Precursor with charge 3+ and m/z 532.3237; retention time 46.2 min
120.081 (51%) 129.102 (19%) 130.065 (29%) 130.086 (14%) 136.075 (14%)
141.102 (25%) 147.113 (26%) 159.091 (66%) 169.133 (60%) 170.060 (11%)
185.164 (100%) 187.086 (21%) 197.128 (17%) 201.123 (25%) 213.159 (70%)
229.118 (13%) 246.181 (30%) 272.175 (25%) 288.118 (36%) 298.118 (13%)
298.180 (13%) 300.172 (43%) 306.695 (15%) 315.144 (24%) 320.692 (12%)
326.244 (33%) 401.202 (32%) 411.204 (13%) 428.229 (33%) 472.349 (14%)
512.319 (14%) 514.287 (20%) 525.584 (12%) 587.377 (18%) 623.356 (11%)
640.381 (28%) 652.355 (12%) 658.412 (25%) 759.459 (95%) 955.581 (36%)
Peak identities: 129.10 -> y(1)-H2O; 130.09 -> y(1)-NH3; 147.11 -> y(1); 159.09 -> imm W; 169.13 -> PV-CO internal; 185.16 -> a(2); 197.13 -> PV internal; 201.12 -> VT internal; 213.16 -> b(2); 229.12 -> DL internal; 246.18 -> y(2); 272.18 -> LW-CO internal; 288.12 -> TAD internal; 300.17 -> LW internal; 315.14 -> WQ internal; 326.24 -> b(3); 401.20 -> TADL internal; 428.23 -> LWQ internal; 472.35 -> y(4); 512.32 -> b(4); 587.38 -> y(5); 623.36 -> b(5)-NH3; 640.38 -> b(5); 658.41 -> y(6); 759.46 -> y(7); 955.58 -> y(9)
Peptide call: IVLWQPVTADLIVK
P(correct): 0.99
Other candidates: none
Elemental formula: C77H127N17O19 | Calculated monoisotopic mass: 1593.9494 Da | Error: -0.1 ppm | Bonds covered: 10 of 13 | Order not fixed by the main ion series: I1-V2, P6-V7

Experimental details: The sample was sourced from Homo sapiens. Sample conditions: material: urine; clinical group: healthy; extract: protein fraction (ultrafiltration retentate, digested); fraction: fraction 3-5; method: LC-MS/MS, Q Exactive. Fragmented by HCD.